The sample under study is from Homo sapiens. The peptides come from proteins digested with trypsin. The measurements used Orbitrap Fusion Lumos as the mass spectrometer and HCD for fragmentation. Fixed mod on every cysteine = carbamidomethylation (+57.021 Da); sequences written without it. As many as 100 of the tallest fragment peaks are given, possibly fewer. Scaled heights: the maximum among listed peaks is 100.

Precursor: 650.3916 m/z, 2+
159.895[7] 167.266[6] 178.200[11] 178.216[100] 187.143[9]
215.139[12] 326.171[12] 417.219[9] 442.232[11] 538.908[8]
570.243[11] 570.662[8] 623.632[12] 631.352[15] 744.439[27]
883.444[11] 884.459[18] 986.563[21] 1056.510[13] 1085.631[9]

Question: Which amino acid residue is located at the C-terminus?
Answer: R (arginine).

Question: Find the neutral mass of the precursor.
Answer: By the relation M = (m/z − 1.00728) × 2, M is 1298.769 Da.

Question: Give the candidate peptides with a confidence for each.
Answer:
#1 ITVK[GG]LTIQNR [high]

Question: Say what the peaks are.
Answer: {"a2": 187.143, "b2": 215.139, "y3": 417.219, "y5": 631.352, "y6": 744.439, "y7": 986.563, "y8": 1085.631}

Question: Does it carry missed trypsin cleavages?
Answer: No site was missed.

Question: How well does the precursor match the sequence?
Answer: The calculated m/z equals 650.3908; accordingly, the error equals +1.2 ppm.

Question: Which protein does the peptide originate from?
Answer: Large ribosomal subunit protein uL11 (RPL12, P30050), residues 58 to 67.